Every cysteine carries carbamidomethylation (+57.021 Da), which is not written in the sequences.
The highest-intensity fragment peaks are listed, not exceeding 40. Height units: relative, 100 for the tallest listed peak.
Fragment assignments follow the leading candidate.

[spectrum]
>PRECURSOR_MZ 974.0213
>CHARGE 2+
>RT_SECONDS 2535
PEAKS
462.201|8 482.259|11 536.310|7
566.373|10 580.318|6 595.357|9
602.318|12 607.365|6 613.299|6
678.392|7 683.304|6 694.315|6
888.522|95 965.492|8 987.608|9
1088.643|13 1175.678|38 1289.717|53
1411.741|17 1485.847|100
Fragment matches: 1485.847: y14, 888.522: y8, 1289.717: y12, 1175.678: y11, 1411.741: b14, 1088.643: y10, 987.608: y9, 462.201: b4, 965.492: prec-NH3++, 536.310: y4, 678.392: y6
Plausible peptides:
#1 M[Oxidation]ISNPVNSTVPIAAEIFK | high, 90%
Mods: oxidation on M1; Monoisotopic mass: 1946.0183 Da; Error: +5.0 ppm; Share of listed intensity explained: 83%; Cleavages seen: 8 of 17; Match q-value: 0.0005; Cleavage: one end was not made by the enzyme

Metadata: Sampled organism(s): Arabidopsis thaliana. Sample conditions: strain: Col-0; time: 2.5 weeks growth; medium: soil, 16 hour photoperiod. Proteolysis was carried out with trypsin. The experiment used Q Exactive as its mass spectrometer.